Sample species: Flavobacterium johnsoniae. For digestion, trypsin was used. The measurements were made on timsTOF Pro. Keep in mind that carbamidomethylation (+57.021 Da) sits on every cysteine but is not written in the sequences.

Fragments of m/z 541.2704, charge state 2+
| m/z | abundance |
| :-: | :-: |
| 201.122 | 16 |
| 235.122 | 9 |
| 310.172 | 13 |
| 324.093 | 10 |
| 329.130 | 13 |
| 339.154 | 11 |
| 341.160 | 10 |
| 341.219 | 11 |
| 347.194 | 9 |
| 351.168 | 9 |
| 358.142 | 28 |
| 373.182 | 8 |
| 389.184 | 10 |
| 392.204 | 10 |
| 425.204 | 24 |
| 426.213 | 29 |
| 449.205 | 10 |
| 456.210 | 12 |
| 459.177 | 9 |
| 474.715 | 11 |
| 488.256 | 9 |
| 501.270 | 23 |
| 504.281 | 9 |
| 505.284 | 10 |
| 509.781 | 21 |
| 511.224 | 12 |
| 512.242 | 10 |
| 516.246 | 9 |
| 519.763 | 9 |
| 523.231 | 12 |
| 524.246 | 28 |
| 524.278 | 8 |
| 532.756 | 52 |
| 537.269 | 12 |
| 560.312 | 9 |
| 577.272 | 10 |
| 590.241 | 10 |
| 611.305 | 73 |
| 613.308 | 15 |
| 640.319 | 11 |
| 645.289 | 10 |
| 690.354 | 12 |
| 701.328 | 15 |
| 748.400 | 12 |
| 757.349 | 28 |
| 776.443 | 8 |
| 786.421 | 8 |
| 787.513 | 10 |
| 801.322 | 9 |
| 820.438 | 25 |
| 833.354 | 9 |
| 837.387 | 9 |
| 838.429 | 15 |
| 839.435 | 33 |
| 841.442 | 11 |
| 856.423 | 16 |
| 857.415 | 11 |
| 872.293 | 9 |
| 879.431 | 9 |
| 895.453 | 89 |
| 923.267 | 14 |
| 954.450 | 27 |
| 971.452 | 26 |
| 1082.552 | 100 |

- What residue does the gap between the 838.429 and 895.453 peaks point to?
  The two peaks differ by 57.024; this matches glycine (G), residue mass 57.021.

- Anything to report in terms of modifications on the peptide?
  No, nothing to report.

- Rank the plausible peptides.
  1. WGNISVDYK (firm, 99%)

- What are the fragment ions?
  y2 = 310.17, y3 = 425.20, y4 = 524.28, y5 = 611.31, y7 = 838.43, y8 = 895.45, b6-NH3 = 640.32, p-NH3++ = 532.76